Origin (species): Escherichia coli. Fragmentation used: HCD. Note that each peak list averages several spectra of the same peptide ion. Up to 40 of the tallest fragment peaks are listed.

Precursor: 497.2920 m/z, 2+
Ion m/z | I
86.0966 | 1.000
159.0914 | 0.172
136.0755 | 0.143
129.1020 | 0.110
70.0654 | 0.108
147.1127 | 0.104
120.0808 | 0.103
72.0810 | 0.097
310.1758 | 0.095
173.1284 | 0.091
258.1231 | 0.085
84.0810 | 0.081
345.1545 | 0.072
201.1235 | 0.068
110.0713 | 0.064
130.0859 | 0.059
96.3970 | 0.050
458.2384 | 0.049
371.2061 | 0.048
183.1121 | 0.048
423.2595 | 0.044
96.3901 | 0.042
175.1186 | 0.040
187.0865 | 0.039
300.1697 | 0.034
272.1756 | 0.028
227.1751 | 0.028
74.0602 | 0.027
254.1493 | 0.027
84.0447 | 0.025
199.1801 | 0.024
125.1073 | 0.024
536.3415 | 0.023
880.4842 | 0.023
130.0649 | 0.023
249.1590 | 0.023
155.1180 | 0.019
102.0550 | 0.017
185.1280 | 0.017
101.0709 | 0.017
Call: LSAWLLYK [99%]
Elemental formula: C50H76N10O11
Theoretical neutral mass: 992.5695 Da
Intensity explained: 77%
Cleavages seen: 6 of 7
Order not shown by the fragments: A3-W4
Fragment ions: 84.08 imm(K-NH3); 86.10 imm(L/I); 129.10 y1-H2O; 130.09 y1-NH3; 136.08 imm(Y); 147.11 y1; 159.09 imm(W); 173.13 a2; 183.11 b2-H2O; 199.18 int(LL-CO); 201.12 b2; 227.18 int(LL); 254.15 b3-H2O; 258.12 int(AW); 272.18 int(WL-CO); 300.17 int(WL); 310.18 y2; 345.15 int(SAW); 371.21 int(AWL); 423.26 y3; 458.24 b4; 536.34 y4; 880.48 y7